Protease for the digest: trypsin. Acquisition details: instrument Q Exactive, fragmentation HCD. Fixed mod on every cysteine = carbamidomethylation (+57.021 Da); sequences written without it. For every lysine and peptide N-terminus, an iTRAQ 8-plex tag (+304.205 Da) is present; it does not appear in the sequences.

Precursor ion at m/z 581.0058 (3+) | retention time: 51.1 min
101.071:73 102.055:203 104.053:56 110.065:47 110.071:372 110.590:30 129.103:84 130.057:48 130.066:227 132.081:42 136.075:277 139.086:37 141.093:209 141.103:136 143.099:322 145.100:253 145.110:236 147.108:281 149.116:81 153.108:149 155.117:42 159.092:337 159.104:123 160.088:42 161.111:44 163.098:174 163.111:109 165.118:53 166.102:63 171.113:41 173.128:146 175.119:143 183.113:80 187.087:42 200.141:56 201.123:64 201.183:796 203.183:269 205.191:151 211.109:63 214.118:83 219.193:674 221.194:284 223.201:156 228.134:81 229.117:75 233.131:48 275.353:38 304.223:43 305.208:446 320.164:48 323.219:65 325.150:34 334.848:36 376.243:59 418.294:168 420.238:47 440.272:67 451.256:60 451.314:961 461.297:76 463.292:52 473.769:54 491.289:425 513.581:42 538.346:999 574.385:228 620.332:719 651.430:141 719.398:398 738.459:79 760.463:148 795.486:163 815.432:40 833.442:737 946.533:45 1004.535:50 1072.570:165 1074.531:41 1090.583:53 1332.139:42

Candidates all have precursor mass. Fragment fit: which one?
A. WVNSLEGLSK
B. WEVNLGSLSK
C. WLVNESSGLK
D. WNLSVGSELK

Choose B, WEVNLGSLSK. Looking at matched b and y ions, we get 5 for A, 11 for B, 4 for C and 2 for D.

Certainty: near certain, 99%
Fragment ions: 538.35 is y2, 451.31 is y1, 833.44 is b4, 620.33 is b2, 305.21 is whole tag, 491.29 is b1, 719.40 is b3, 159.09 is immonium W, 102.06 is immonium E, 1072.57 is b7-H2O, 795.49 is y5, 651.43 is y3, 738.46 is y4, 1090.58 is b7, 463.29 is a1, 946.53 is b5, 815.43 is b4-H2O